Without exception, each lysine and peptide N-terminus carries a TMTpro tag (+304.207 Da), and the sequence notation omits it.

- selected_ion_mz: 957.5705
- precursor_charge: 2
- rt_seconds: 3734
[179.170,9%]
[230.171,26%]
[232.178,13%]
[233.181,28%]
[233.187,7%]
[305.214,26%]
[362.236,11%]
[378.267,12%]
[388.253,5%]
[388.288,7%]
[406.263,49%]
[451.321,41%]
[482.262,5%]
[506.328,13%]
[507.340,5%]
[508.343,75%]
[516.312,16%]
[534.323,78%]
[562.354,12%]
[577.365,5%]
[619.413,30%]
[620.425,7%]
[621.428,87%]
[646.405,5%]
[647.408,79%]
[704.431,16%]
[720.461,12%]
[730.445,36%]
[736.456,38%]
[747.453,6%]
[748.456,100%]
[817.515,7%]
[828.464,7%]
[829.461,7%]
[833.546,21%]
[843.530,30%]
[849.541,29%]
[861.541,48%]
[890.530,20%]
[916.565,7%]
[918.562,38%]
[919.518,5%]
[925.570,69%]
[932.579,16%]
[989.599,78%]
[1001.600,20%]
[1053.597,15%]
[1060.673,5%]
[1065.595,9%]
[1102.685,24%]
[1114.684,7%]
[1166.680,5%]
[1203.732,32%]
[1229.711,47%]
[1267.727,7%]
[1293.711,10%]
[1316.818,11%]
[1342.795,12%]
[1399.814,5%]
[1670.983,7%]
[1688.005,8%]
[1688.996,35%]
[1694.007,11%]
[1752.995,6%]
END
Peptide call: TQLTIGM[+15.9949]LDLGK
ID confidence: confident
Close rivals: none found
Chemical formula: C72[13C]14H150N16[15N]4O25S
Theoretical neutral mass: 1913.1153 Da
Mass error: +5.8 ppm
Intensity explained: 81%
Bonds covered: 11 of 11
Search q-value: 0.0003
Species: Mus musculus
Residues the ladder does not order: none
Peak annotations: whole tag = 305.214 | a1 = 378.267 | b1 = 406.263 | y1 = 451.321 | a2 = 506.328 | y2 = 508.343 | b2-H2O = 516.312 | b2 = 534.323 | a3 = 619.413 | y3 = 621.428 | b3 = 647.408 | a4 = 720.461 | b4-H2O = 730.445 | y4 = 736.456 | b4 = 748.456 | a5 = 833.546 | b5-H2O = 843.530 | y5 = 849.541 | b5 = 861.541 | b6 = 918.562 | prec-CH4SO^2+ = 925.570 | y6-CH4SO = 932.579 | y7-CH4SO = 989.599 | b7-CH4SO = 1001.600 | y7 = 1053.597 | b7 = 1065.595 | y8-CH4SO = 1102.685 | b8-CH4SO = 1114.684 | y8 = 1166.680 | y9-CH4SO = 1203.732 | b9-CH4SO = 1229.711 | y9 = 1267.727 | b9 = 1293.711 | y10-CH4SO = 1316.818 | b10-CH4SO = 1342.795 | b11-CH4SO = 1399.814

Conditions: Derived from Mus musculus. Protein digestion was performed with trypsin. Acquisition details: instrument Q Exactive HF, fragmentation HCD.